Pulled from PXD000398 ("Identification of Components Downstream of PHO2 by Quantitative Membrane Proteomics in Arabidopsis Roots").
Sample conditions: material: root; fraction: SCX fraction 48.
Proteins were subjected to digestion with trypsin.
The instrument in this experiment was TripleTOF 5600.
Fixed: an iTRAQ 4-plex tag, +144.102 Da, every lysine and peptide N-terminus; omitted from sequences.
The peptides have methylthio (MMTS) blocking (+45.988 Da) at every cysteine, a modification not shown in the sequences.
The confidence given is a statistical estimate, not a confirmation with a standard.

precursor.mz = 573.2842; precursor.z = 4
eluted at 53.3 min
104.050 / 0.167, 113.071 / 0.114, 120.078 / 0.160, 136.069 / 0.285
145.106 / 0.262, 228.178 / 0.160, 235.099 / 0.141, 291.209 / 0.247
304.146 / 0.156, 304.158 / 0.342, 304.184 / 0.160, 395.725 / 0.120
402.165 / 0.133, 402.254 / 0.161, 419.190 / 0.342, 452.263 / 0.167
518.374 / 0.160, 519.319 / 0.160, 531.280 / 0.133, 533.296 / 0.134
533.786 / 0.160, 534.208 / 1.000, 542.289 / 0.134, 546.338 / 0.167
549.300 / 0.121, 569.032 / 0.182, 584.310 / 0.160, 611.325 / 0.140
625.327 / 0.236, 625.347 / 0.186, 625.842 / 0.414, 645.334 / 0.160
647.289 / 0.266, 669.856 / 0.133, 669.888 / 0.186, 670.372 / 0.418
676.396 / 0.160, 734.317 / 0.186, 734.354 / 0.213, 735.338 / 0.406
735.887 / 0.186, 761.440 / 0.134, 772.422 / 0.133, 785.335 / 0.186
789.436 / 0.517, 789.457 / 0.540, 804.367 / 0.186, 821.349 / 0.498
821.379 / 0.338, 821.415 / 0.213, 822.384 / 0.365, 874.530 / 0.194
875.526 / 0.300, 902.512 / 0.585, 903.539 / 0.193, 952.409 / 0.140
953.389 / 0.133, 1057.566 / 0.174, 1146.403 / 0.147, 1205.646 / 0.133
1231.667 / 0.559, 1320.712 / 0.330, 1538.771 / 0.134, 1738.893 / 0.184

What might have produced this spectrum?
KEENIYTTAMSSLDDER
Confidence in the match: almost certain
Also possible: none close

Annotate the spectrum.
304.158 -> y(2); 419.190 -> y(3); 534.208 -> y(4); 647.289 -> y(5); 734.317 -> y(6); 821.349 -> y(7); 952.409 -> y(8); 546.338 -> b(2); 789.436 -> b(4); 902.512 -> b(5); 533.296 -> b(6)++; 669.856 -> b(9)++; 402.165 -> y(3)-NH3; 772.422 -> b(4)-NH3; 625.327 -> b(8)-H2O++; 1320.712 -> b(9)-H2O; 1538.771 -> b(11)-H2O; 1738.893 -> b(13)-H2O; 569.032 -> precursor-NH3++++; 104.050 -> immonium M